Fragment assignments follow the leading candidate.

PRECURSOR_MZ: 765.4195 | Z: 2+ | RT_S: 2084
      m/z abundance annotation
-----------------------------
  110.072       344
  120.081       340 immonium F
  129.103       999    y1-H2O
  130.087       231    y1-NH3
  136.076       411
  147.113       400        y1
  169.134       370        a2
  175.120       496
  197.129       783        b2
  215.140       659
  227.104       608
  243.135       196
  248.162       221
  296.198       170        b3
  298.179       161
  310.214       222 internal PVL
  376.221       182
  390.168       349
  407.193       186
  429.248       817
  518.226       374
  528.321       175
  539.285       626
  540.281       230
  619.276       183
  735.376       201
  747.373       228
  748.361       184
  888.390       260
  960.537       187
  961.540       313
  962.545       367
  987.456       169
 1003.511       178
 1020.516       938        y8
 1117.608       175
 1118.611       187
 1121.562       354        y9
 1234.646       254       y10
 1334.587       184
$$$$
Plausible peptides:
1) VPVLTPFTEENRK, strong, 90%
Modifications: none; Theoretical neutral mass: 1528.8249 Da; Bond coverage: 5 of 12; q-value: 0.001; Stretches of unproven order: V1-P2, P6-R12

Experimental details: Proteins were proteolysed with trypsin. How were the ions fragmented? By HCD.